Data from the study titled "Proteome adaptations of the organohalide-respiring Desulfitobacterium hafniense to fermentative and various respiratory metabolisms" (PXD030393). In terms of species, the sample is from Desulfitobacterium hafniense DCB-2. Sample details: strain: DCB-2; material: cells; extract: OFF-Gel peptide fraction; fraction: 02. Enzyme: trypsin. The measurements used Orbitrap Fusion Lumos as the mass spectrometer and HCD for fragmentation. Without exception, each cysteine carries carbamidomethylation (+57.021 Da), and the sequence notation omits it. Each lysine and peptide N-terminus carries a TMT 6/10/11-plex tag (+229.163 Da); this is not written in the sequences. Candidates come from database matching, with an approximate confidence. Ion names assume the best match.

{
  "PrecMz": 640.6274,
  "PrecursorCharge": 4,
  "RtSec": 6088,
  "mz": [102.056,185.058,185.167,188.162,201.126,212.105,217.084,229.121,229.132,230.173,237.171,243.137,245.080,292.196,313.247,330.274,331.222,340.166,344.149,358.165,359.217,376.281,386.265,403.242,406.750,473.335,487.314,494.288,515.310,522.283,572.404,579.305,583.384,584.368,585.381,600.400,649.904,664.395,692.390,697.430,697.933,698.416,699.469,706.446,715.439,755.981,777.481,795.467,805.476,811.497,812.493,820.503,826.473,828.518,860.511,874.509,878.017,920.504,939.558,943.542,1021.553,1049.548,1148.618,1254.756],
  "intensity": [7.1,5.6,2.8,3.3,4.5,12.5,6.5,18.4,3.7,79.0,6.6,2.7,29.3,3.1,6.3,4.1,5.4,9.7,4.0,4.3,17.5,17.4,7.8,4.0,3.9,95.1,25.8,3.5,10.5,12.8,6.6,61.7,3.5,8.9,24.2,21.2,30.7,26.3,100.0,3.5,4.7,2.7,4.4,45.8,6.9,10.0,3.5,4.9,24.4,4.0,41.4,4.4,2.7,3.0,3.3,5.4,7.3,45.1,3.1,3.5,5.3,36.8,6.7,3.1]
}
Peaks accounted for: 376.281 (y1); 473.335 (y2); 237.171 (y2++); 715.439 (y4); 812.493 (y5); 406.750 (y5++); 585.381 (y6++); 649.904 (y7++); 706.446 (y8++); 755.981 (y9++); 820.503 (y10++); 878.017 (y11++); 359.217 (b1); 522.283 (b2); 579.305 (b3); 692.390 (b4); 805.476 (b5); 920.504 (b6); 1049.548 (b7); 1148.618 (b8); 874.509 (b11++); 583.384 (y3-H2O); 584.368 (y3-NH3); 697.430 (y4-H2O); 698.416 (y4-NH3); 795.467 (y5-NH3); 697.933 (y8-NH3++); 811.497 (y10-H2O++); 331.222 (a1); 494.288 (a2); 664.395 (a4); 777.481 (a5); 1021.553 (a7); 201.126 (internal ID-CO); 212.105 (internal PN); 217.084 (internal DE-CO); 229.121 (internal ID); 243.137 (internal LE); 245.080 (internal DE); 340.166 (internal PNQ); 344.149 (internal DEV); 358.165 (internal IDE); 487.314 (internal EK); 600.400 (internal LEK); 699.469 (internal VLEK); 102.056 (imm E); 230.173 (whole tag)
Best hit: EYGLIDEVLEKPNQPK
P(correct): 0.99
PTMs: only the fixed ones; Precursor mass error: +9.4 ppm; Share of listed intensity explained: 92%; Backbone bonds with an ion: 14 of 15; Protein: ATP-dependent Clp protease proteolytic subunit 2 (clpP2, Q24S49); Protein positions: 186-201; Measured neutral mass: 2558.480 Da